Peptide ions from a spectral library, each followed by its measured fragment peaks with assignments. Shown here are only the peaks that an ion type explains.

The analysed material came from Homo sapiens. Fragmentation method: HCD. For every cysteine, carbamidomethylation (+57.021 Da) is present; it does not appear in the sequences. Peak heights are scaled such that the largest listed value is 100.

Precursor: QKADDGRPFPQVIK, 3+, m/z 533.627
[129.102, 45] (y1-H2O)
[130.085, 10] (y1-NH3)
[147.112, 25] (y1)
[226.118, 3] (internal PQ)
[228.135, 2] (internal QV)
[239.150, 14] (b2-H2O)
[240.133, 16] (b2-NH3)
[260.196, 15] (y2)
[311.171, 3] (b3-NH3)
[359.264, 2] (y3)
[377.677, 4] (b7-NH3²⁺)
[425.211, 3] (b4-H2O)
[426.192, 3] (b4-NH3)
[490.935, 4] (y13³⁺)
[499.241, 3] (b9-H2O²⁺)
[521.312, 34] (y9²⁺)
[527.621, 52] (precursor-H2O³⁺)
[527.951, 100] (precursor-NH3³⁺)
[540.237, 6] (b5-H2O)
[541.224, 6] (b5-NH3)
[548.262, 4] (b10-NH3²⁺)
[556.775, 6] (b10²⁺)
[578.825, 13] (y10²⁺)
[584.372, 3] (y5)
[611.797, 15] (b11-H2O²⁺)
[612.294, 33] (b11-NH3²⁺)
[636.338, 12] (y11²⁺)
[661.333, 16] (b12-H2O²⁺)
[661.830, 20] (b12-NH3²⁺)
[670.344, 2] (b12²⁺)
[671.856, 49] (y12²⁺)
[717.877, 6] (b13-H2O²⁺)
[735.904, 5] (y13²⁺)
[828.490, 5] (y7)
Match probability: 0.99

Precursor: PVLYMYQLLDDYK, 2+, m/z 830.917
[169.133, 100] (a2)
[197.128, 89] (b2)
[310.178, 17] (y2)
[310.212, 76] (b3)
[540.232, 20] (y4)
[766.388, 20] (y6)
[1057.526, 61] (y8)
[1188.563, 22] (y9)
[1351.616, 24] (y10)
[1464.695, 76] (y11)
Match probability: 0.99